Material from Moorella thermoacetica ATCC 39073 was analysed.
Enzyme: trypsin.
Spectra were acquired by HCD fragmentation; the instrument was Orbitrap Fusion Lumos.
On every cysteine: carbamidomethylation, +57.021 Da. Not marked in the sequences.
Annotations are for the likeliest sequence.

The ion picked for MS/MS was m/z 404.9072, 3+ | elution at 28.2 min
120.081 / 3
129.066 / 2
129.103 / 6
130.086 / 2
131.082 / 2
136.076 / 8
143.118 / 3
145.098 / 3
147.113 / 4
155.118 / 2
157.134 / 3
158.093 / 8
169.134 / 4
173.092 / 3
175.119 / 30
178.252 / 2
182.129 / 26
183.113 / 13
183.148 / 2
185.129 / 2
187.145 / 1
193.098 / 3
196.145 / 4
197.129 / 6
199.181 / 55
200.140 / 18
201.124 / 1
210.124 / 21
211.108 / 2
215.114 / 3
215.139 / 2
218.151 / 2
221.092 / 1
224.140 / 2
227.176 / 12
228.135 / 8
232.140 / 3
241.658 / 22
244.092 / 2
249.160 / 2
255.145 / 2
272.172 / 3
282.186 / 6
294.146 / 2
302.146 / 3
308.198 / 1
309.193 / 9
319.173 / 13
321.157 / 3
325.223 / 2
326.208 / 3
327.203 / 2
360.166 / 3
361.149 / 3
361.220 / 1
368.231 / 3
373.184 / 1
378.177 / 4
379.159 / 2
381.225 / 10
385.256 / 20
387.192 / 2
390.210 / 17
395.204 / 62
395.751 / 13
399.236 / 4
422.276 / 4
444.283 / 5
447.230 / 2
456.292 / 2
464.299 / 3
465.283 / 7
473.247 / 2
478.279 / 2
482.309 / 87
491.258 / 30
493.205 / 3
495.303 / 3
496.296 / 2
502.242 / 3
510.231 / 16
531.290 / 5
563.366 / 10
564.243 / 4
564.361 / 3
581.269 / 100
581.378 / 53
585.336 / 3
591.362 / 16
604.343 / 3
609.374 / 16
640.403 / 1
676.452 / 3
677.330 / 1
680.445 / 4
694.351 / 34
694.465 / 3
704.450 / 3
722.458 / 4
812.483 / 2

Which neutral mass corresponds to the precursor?
That works out to 1211.700 Da: (m/z − 1.00728) × 3.

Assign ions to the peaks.
- 175.119: y1 +R
- 232.140: y2 +G
- 319.173: y3 +S
- 390.210: y4 +A
- 491.258: y5 +T
- 604.343: y6 +I
- 399.236: b3 +EIR
- 609.374: b5 +PI
- 722.458: b6 +I
- 158.093: y1-NH3
- 215.114: y2-NH3
- 302.146: y3-NH3
- 373.184: y4-NH3
- 473.247: y5-H2O
- 381.225: b3-H2O
- 478.279: b4-H2O
- 591.362: b5-H2O
- 704.450: b6-H2O
- 215.139: a2
- 694.465: a6

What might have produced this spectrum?
EIRPIITASGR [99%]
Probable second peptide in the scan: QVVPPLR, charge 2, m/z 404.76; its peaks: b2 228.135, b3 327.203, y3 385.256, y4 482.309, y5 581.378, y6 680.445